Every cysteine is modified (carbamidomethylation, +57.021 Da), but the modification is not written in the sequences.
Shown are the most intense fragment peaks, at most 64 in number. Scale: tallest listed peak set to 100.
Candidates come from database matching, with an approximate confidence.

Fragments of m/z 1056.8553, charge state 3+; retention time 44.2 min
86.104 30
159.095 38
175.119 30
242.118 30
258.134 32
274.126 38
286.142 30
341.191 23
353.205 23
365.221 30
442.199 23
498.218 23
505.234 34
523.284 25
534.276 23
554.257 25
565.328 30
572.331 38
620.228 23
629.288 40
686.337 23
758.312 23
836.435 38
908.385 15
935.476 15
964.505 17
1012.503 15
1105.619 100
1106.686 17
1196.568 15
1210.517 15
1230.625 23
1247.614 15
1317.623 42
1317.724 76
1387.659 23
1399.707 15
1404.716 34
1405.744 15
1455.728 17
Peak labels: 175.119 y_1; 572.331 y_4; 836.435 y_6; 1105.619 y_9; 1247.614 b_12; 286.142 int LDG
Peptide: YGTTEIEPALATSWDISLDGLVYTFHLR [tentative]
Precursor neutral mass: 3167.544 Da

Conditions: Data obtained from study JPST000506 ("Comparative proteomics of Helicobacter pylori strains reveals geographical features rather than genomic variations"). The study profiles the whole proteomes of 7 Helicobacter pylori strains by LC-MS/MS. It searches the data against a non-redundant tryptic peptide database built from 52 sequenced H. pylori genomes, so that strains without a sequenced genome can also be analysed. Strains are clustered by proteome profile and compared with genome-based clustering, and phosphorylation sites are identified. Recorded for this sample: organism: Helicobacter pylori. The digesting enzyme was trypsin.